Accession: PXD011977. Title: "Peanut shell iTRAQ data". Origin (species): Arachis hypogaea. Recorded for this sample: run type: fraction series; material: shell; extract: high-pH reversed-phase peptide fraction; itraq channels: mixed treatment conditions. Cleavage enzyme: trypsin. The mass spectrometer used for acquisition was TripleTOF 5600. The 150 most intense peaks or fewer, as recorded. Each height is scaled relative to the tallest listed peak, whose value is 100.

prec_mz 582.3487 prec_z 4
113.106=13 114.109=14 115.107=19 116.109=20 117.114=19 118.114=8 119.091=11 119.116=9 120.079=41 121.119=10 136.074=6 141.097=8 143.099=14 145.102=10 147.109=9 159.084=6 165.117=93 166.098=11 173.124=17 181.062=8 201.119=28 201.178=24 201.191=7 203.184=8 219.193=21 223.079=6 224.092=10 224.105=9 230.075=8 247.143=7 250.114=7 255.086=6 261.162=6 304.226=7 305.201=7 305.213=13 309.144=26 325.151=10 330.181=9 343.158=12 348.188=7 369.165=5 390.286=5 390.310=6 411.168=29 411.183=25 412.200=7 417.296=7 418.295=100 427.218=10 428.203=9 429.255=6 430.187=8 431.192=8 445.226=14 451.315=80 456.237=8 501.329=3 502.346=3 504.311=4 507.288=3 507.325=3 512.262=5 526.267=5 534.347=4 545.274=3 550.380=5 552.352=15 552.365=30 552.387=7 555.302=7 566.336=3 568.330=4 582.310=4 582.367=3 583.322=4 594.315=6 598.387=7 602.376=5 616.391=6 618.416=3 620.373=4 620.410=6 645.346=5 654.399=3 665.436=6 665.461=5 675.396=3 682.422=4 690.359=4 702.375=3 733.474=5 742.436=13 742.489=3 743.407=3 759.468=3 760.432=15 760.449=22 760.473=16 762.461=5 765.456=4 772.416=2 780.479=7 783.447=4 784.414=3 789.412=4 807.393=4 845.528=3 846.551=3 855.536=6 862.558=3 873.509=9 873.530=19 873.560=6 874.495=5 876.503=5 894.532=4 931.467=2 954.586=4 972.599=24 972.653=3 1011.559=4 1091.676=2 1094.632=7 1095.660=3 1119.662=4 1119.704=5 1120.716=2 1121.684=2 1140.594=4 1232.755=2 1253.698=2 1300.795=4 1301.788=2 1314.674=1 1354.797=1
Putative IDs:
1. [iTRAQ8plex]-LPTSGIVFLSLNDLTK[iTRAQ8plex] (50%)
2. [iTRAQ8plex]-LPTSGIVFISLNDLTK[iTRAQ8plex] (50%)
Measured neutral mass: 2325.366 Da
Annotation, assuming the first:
- reporter, 113.106
- reporter, 114.109
- reporter, 115.107
- reporter, 116.109
- reporter, 117.114
- reporter, 118.114
- reporter, 119.116
- reporter, 121.119
- whole tag, 305.213
- FLS-H2O internal, 330.181
- LND internal, 343.158
- FLS internal, 348.188
- a1, 390.310
- b1, 418.295
- y1, 451.315
- y6 2+, 504.311
- y2-H2O, 534.347
- y2, 552.365
- b3-H2O, 598.387
- b3, 616.391
- y3, 665.461
- b5-H2O, 742.436
- b5, 760.449
- y4-H2O, 762.461
- y4, 780.479
- b6-H2O, 855.536
- b6, 873.530
- y5-H2O, 876.503
- y5, 894.532
- b7-H2O, 954.586
- b7, 972.599
- a8, 1091.676
- y7, 1094.632
- b8, 1119.662
- b9, 1232.755
- y9, 1354.797